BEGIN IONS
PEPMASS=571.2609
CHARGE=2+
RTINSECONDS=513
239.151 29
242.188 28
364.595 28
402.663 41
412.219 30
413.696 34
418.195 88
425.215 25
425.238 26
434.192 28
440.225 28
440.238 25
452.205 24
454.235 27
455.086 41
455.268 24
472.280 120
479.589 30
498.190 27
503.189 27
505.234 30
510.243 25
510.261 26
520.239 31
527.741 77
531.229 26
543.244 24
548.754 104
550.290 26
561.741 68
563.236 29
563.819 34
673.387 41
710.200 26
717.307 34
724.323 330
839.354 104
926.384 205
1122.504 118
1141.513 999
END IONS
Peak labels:
b4 418.20
y3 425.22
y9++ 527.74
b7 717.31
y6 724.32
y7 839.35
y8 926.38
prec 1141.51
Leading candidate: SKSDPSDYSR
Confidence: near certain
Chemical formula: C46H72N14O20 | Monoisotopic mass: 1140.5047 Da | Share of listed intensity explained: 60% | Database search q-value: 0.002 | From protein: Tryptophan--tRNA ligase (trpS, Q9AC05) | Neutral mass: 1140.507 Da | Termini: one end was not made by the enzyme

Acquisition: The sample derives from Caulobacter vibrioides NA1000. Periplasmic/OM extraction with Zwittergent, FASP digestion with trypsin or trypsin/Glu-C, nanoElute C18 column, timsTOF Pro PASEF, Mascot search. Experimental condition: strain: NA1000; medium: PYE. The sample was digested using trypsin. Source instrument: timsTOF Pro.